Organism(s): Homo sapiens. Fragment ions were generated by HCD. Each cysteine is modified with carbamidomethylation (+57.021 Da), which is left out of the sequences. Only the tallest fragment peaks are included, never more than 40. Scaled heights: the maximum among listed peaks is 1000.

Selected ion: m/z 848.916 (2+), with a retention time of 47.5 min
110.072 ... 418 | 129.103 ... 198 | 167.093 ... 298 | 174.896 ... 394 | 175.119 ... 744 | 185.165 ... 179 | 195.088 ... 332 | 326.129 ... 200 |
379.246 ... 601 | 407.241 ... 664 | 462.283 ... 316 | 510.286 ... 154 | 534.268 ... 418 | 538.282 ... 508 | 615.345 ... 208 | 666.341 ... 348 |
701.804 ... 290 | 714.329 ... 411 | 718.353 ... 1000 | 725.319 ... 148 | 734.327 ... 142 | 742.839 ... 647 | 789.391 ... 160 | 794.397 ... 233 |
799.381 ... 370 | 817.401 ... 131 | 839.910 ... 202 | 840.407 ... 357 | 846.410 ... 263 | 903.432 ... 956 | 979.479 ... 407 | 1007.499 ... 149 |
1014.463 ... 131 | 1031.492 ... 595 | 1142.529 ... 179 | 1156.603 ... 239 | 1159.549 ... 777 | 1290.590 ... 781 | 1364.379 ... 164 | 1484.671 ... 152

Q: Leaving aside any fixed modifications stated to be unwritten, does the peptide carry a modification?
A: Negative.

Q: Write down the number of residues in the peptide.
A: The peptide is 16 residues long.

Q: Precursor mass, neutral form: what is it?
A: 1695.817 Da = 2 × (m/z − 1.00728).

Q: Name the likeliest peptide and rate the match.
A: VLGHMQQGGAPSPFDR, almost certain, 99%

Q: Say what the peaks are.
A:
718.353 → y6
903.432 → y9
1290.590 → y12
1159.549 → y11
175.119 → y1
407.241 → b4
742.839 → y14²⁺
379.246 → a4
1031.492 → y10
538.282 → b5
110.072 → H immonium
534.268 → y4
714.329 → y13²⁺
979.479 → b10
799.381 → y15²⁺
840.407 → precursor-NH3²⁺
666.341 → b6
195.088 → int(GH)
167.093 → int(GH-CO)
846.410 → y8
794.397 → b7
839.910 → precursor-H2O²⁺
326.129 → int(GHM)
185.165 → a2
1142.529 → y11-NH3
789.391 → y7
510.286 → a5
1484.671 → y14
734.327 → y14-NH3²⁺
1014.463 → y10-NH3